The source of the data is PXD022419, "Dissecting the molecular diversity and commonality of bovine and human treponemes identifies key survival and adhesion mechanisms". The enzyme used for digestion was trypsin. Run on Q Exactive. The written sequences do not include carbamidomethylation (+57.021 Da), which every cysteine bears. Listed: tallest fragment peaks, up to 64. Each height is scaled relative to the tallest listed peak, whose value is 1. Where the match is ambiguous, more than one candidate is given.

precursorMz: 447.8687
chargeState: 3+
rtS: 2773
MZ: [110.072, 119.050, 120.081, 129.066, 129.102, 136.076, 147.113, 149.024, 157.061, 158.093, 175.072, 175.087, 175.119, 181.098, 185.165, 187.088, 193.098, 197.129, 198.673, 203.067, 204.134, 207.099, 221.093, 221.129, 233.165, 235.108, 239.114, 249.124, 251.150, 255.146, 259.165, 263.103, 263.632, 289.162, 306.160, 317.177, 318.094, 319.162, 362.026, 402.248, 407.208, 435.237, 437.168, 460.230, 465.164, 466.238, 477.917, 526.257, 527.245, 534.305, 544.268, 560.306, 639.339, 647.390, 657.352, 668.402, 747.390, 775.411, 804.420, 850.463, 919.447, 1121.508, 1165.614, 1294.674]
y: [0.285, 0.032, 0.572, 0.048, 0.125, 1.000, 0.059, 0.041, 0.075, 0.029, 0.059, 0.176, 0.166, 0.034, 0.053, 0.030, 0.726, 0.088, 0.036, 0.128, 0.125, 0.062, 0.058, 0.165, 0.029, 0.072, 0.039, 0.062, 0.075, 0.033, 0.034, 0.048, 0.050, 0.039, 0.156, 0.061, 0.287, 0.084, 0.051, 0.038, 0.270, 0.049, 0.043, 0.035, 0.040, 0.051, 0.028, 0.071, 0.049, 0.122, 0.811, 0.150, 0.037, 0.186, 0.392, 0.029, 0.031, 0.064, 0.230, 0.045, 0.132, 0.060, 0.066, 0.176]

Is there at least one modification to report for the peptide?
No, nothing to report.

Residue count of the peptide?
Peptide length = 11 residues.

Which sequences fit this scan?
GYSDDFLHTMR
ID confidence: 99%

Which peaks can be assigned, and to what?
136.08: imm(Y) | 544.27: y4 | 193.10: a2 | 120.08: imm(F) | 657.35: y5 | 318.09: SDD internal | 110.07: imm(H) | 407.21: y3 | 804.42: y6 | 175.12: y1 | 306.16: y2 | 919.45: y7 | 203.07: SD internal | 251.15: LH internal | 235.11: DF-CO internal | 526.26: y4-H2O | 1121.51: y9 | 175.07: SD-CO internal | 221.09: b2 | 263.63: y4-H2O++ | 527.25: y4-NH3 | 263.10: DF internal | 465.16: SDDF internal | 239.11: HT internal | 639.34: y5-H2O | 460.23: y7++ | 158.09: y1-NH3

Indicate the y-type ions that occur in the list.
y1, y2, y3, y4, y5, y6, y7 and y9.

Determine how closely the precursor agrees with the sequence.
Theoretical m/z 447.8679; mass error +1.7 ppm.